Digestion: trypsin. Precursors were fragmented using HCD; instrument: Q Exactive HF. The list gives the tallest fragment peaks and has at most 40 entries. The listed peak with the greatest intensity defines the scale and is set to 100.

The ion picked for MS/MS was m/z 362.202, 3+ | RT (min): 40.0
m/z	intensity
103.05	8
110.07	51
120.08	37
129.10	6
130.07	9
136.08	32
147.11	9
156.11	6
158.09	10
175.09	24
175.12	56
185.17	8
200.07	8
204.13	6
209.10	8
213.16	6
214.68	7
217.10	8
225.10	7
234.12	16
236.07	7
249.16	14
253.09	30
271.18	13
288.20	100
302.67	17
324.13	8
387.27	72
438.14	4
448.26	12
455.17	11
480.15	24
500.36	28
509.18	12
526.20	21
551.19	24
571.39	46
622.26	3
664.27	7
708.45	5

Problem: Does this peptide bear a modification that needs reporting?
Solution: Nope.

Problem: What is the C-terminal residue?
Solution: Arginine, R.

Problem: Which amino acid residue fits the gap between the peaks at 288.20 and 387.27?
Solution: Delta = 99.07; match: valine (V) (residue mass 99.07).

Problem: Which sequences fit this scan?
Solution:
1. NFDHALVLR | 99%

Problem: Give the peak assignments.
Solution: 175.12 is y1, 288.20 is y2, 387.27 is y3, 500.36 is y4, 571.39 is y5, 708.45 is y6, 158.09 is y1-NH3, 271.18 is y2-NH3, 234.12 is a2, 185.17 is internal-LV-CO, 209.10 is internal-HA, 213.16 is internal-LV, 225.10 is internal-DH-CO, 253.09 is internal-DH, 324.13 is internal-DHA, 110.07 is imm H, 120.08 is imm F